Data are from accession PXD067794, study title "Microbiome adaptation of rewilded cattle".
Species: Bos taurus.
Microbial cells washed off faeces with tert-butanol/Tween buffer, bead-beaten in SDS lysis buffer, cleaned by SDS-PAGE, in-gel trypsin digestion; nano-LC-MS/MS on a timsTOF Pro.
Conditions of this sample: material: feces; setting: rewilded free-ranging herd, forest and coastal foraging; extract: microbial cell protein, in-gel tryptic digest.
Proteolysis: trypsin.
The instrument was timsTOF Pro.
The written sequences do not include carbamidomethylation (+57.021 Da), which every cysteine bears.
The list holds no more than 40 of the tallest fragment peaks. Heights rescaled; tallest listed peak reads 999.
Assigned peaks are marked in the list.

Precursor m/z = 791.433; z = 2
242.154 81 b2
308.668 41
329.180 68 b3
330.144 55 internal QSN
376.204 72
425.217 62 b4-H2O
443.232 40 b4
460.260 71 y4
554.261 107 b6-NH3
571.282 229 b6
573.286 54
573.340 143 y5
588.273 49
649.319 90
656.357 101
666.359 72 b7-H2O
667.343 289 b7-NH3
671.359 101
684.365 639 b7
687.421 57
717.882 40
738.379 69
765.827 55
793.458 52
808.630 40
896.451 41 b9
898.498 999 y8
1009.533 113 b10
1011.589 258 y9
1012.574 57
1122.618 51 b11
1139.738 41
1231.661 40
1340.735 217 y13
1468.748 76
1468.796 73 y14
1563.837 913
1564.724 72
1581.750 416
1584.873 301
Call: LQSNGALPDILQQGK
Confidence: very high, 99%
Lower-ranked matches: none in contention
Modifications: none | Molecular formula: C68H116N20O23 | Theoretical neutral mass: 1580.8522 Da | Explained intensity: 57% | Bond coverage: 9 of 14 | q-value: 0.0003